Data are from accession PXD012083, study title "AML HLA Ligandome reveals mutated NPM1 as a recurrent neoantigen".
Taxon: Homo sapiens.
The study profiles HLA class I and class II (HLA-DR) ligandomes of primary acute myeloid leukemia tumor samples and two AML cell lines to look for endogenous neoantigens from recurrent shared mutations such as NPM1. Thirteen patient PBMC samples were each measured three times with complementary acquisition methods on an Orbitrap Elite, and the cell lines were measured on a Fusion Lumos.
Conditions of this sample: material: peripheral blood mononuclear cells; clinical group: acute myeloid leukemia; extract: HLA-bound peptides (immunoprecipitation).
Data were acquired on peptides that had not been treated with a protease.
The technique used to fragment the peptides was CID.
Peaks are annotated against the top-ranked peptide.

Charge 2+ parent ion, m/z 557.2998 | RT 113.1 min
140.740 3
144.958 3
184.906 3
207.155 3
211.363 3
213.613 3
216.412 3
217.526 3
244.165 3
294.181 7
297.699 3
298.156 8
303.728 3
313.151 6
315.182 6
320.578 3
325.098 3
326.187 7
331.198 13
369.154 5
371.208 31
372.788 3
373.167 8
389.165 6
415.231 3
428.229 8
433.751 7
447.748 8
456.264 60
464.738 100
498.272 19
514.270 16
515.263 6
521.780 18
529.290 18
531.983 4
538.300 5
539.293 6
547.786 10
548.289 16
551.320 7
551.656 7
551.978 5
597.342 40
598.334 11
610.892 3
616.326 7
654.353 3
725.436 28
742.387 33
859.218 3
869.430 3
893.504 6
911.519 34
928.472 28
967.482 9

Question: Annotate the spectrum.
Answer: 294.181: y2 +FK; 498.272: y4 +GF; 597.342: y5 +V; 725.436: y6 +K; 911.519: y7 +W; 456.264: y7^2; 521.780: y8^2 +M; 389.165: b3 +AMW; 616.326: b5 +KV; 967.482: b8 +GFF; 447.748: y7-NH3^2; 548.289: parent-H2O^2

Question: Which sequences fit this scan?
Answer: AMWKVGFFK
Chance of being right: 0.99

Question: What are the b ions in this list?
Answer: b3, b5 and b8.

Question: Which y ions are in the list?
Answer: y2, y4, y5, y6, y7 and y8.

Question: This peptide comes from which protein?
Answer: Integrin alpha-IIb (ITGA2B, P08514), residues 1017 to 1025.

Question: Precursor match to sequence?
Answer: Taking 557.2993 as the calculated m/z, the error equals +0.8 ppm.